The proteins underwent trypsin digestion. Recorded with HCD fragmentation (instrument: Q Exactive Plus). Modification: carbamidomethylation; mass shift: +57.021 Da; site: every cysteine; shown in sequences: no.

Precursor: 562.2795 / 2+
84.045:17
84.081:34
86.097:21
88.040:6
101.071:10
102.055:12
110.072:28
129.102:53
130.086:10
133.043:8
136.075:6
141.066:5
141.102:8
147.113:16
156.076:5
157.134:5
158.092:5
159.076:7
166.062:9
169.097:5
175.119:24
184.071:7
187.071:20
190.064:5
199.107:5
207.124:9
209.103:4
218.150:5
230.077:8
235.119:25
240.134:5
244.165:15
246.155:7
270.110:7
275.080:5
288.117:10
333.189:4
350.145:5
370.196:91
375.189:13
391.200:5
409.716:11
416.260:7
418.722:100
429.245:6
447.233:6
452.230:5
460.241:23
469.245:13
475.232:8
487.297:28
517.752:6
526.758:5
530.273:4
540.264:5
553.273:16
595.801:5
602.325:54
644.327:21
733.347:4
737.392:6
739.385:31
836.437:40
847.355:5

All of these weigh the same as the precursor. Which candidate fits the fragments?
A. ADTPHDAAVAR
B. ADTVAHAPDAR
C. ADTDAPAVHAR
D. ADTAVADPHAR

The answer is A. Tally of matched b and y ions: 13 for A, 8 for B, 8 for C and 8 for D.

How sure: high, 99%
Annotated peaks:
| m/z | ion |
|---|---|
| 88.04 | immonium D |
| 110.07 | immonium H |
| 158.09 | y1-NH3 |
| 159.08 | a2 |
| 175.12 | y1 |
| 187.07 | b2 |
| 199.11 | internal TP |
| 207.12 | internal PH-CO |
| 235.12 | internal PH |
| 246.16 | y2 |
| 270.11 | b3-H2O |
| 288.12 | b3 |
| 350.15 | internal PHD |
| 370.20 | y7++ |
| 409.72 | y8-H2O++ |
| 416.26 | y4 |
| 418.72 | y8++ |
| 460.24 | y9-H2O++ |
| 469.25 | y9++ |
| 487.30 | y5 |
| 517.75 | y10-H2O++ |
| 526.76 | y10++ |
| 553.27 | precursor-H2O++ |
| 602.33 | y6 |
| 739.39 | y7 |
| 836.44 | y8 |